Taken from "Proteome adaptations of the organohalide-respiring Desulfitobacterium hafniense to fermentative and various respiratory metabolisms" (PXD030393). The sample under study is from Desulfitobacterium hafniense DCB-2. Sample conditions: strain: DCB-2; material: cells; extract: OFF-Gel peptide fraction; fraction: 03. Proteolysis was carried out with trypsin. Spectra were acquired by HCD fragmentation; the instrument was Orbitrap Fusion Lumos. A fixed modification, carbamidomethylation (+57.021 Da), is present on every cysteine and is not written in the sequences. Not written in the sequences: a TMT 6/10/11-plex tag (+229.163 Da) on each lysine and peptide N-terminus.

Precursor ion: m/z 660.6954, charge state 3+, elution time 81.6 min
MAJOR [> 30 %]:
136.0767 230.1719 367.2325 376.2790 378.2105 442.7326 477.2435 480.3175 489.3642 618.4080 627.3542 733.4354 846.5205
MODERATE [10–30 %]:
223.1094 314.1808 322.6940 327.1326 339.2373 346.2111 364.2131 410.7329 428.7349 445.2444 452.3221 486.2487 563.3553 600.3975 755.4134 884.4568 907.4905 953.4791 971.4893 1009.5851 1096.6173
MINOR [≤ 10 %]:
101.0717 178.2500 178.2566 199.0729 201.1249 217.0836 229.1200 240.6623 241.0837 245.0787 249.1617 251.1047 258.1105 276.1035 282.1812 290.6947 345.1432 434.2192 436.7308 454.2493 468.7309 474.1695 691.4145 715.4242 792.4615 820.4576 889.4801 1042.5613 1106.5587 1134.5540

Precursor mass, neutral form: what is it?
1979.064 Da, obtained as 3 × (m/z − 1.00728).

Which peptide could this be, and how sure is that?
HIM[Oxidation]QESYLDELK
Estimated probability: 99%

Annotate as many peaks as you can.
101.0717 Q immonium, 136.0767 Y immonium, 199.0729 int. ES-H2O, 201.1249 int. LD-CO, 217.0836 int. ES, 223.1094 int. SY-CO, 229.1200 int. LD, 230.1719 tag ion, 240.6623 b2++, 245.0787 int. DE, 251.1047 int. SY, 258.1105 int. QE, 276.1035 int. M[Oxidation]Q, 314.1808 b3++, 327.1326 int. QES-H2O, 339.2373 a1, 345.1432 int. QES, 367.2325 b1, 376.2790 y1, 378.2105 b4++, 434.2192 b5-NH3++, 442.7326 b5++, 452.3221 a2, 477.2435 b6-H2O++, 480.3175 b2, 486.2487 b6++, 489.3642 y2, 563.3553 b3-CH4SO, 600.3975 y3-H2O, 618.4080 y3, 627.3542 b3, 691.4145 b4-CH4SO, 715.4242 y4-H2O, 733.4354 y4, 755.4134 b4, 820.4576 b5-CH4SO, 846.5205 y5, 884.4568 b5, 907.4905 b6-CH4SO, 953.4791 b6-H2O, 971.4893 b6, 1009.5851 y6, 1096.6173 y7, 1106.5587 a7, 1134.5540 b7

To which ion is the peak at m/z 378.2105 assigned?
m/z: 378.2105 | Ion: b4++ | Description: the first 4 residues (HIMQ), charge 2+

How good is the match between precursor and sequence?
The m/z calculates to 660.6886, so the error is +10.3 ppm.

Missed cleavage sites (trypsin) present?
Missed sites: 0.

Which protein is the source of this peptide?
IstB domain protein ATP-binding protein (Dhaf_2785, B8FX90), residues 6 to 17.